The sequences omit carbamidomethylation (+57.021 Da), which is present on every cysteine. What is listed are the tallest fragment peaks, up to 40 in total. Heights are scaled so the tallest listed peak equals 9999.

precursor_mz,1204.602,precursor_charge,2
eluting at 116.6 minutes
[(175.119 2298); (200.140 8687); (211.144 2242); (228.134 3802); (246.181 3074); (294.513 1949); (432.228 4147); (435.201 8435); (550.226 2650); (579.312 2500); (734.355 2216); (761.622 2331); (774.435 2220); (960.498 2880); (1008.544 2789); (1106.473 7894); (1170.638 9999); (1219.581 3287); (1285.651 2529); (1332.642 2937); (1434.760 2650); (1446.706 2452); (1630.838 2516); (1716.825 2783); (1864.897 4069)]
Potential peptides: {"VVGPDYAFLNLLGAEDAIDMER": 0.90}
PTMs: none
Calculated mass: 2407.1730 Da
Share of listed intensity explained: 34%
Source protein: Immunity MXAN-0049 protein domain-containing protein (MXAN_0049, Q1DG91)
Position in protein: 100-121
Organism: Myxococcus xanthus
Neutral mass: 2407.189 Da
Order not shown by the fragments: V1-L9, G13-D16, A17-I18, M20-E21
Peak identities:
* 175.119 = y1
* 435.201 = y3
* 550.226 = y4
* 734.355 = y6
* 1106.473 = y10
* 1219.581 = y11
* 1332.642 = y12
* 1446.706 = y13
Further peaks fit a co-eluting peptide: NIFGIFSESQDPLADALQDSIK [z=2] - b2 228.134, y7 774.435, y9 960.498, y11 1170.638, y16 1716.825

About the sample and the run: The sample material stems from Myxococcus xanthus DK 1622. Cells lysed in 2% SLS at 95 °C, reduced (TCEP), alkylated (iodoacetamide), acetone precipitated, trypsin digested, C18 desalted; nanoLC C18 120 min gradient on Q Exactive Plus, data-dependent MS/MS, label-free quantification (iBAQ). The proteins had been digested by trypsin.